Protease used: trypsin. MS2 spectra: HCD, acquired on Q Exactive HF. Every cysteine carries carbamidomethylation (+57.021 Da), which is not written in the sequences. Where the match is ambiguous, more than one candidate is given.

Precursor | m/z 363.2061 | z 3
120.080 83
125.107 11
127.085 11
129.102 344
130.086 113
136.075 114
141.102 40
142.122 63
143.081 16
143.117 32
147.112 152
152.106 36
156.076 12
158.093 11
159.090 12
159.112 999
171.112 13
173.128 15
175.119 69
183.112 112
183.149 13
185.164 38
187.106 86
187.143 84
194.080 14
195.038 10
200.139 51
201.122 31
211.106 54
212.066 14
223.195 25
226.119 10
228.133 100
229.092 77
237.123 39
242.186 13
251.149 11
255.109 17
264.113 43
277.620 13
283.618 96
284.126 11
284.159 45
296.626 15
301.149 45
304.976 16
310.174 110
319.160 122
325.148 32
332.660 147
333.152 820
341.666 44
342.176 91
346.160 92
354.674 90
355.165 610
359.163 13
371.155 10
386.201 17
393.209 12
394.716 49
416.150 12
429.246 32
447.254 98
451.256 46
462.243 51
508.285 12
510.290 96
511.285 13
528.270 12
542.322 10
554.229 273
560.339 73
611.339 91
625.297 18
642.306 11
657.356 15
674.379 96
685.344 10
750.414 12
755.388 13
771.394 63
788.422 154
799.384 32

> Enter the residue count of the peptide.
It contains 10 residues.

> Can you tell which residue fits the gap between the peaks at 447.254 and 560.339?
A residue mass of 113.084, that of leucine or isoleucine (L/I), matches the observed gap of 113.085.

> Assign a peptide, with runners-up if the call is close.
SVLNNLKGDK
Probability: 0.99

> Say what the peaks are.
129.102,y1-H2O
130.086,y1-NH3
147.112,y1
159.112,a2
187.106,b2
301.149,y3-H2O
319.160,y3
342.176,int. LNN
386.201,y7-NH3 2+
394.716,y7 2+
429.246,y4-H2O
447.254,y4
451.256,y8 2+
462.243,b9-H2O 2+
528.270,b5
542.322,y5-H2O
560.339,y5
657.356,y6-NH3
674.379,y6
771.394,y7-NH3
788.422,y7

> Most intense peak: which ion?
Assignment for m/z 159.112: a2, i.e. the first 2 residues (SV), charge 1+, minus CO.

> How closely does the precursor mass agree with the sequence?
That is an error of -6.3 ppm, since the calculated m/z is 363.2084.